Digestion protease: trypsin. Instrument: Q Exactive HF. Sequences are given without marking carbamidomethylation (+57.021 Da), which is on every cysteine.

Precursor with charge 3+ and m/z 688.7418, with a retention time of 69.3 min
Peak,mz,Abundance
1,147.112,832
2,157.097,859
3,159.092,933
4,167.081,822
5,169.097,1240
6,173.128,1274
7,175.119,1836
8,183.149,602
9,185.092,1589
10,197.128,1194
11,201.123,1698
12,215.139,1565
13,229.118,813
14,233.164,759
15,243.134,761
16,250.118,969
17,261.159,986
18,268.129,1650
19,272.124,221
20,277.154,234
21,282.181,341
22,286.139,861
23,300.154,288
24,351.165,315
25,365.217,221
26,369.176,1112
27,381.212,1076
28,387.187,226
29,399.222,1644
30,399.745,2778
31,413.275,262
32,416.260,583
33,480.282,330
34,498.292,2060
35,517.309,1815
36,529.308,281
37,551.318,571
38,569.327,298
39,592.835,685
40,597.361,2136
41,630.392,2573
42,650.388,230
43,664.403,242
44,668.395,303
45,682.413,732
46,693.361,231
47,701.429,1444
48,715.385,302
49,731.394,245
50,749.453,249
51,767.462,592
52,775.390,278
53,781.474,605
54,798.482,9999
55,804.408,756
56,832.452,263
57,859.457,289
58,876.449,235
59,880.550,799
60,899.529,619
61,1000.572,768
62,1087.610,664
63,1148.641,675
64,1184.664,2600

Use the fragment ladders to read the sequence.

With m/z 688.7418 and charge 3+, the precursor has a neutral mass of 2063.204 Da.

y ladder, starting at 19.018 for water plus a proton, read from the C-terminus:
y1 175.119: +156.101 = R
y3 416.260: +241.141 = a gap (could be L/I + Q, in either order)
y4 517.309: +101.049 = T
y5 630.392: +113.083 = L/I
y6 701.429: +71.037 = A
y7 798.482: +97.053 = P
y8 899.529: +101.047 = T
y9 1000.572: +101.043 = T
y10 1087.610: +87.038 = S
y11 1184.664: +97.054 = P
Subtracting the last y ion from MH+: 879.55 = a gap, left open

The b-ion series, read from the N-terminus, with a start of 1.007 (one proton):
b(n) 569.327: +568.320 = a gap, left open
b(n) 682.413: +113.086 = L/I
b(n) 781.474: +99.061 = V
b(n) 880.550: +99.076 = V

Result: <gap 568.320>LVVPSTTPALT<gap 241.141>R, incomplete where a mass is shown. L is written for L/I.

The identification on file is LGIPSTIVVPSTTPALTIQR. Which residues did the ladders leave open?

LGIPST accounts for the 568.320 gap (calc. 568.322).
IQ accounts for the 241.141 gap (calc. 241.143).
Its calculated mass is 2063.199 Da, and the precursor gives 2063.204.

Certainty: 0.99
Peak identities:
157.097 → internal PS-28
167.081 → internal PS-18
169.097 → internal PA
175.119 → y1
185.092 → internal PS
197.128 → internal VP
215.139 → internal TI
268.129 → internal PST-18
282.181 → internal PAL
286.139 → internal PST
300.154 → internal TTP
387.187 → internal PSTT
399.222 → internal IPST
399.745 → y7^2+
413.275 → internal TIVV
416.260 → y3
498.292 → internal PSTIV
517.309 → y4
551.318 → b6-18
569.327 → b6
592.835 → y11^2+
597.361 → internal PSTIVV
630.392 → y5
664.403 → b7-18
682.413 → b7
701.429 → y6
781.474 → b8
798.482 → y7
880.550 → b9
899.529 → y8
1000.572 → y9
1087.610 → y10
1184.664 → y11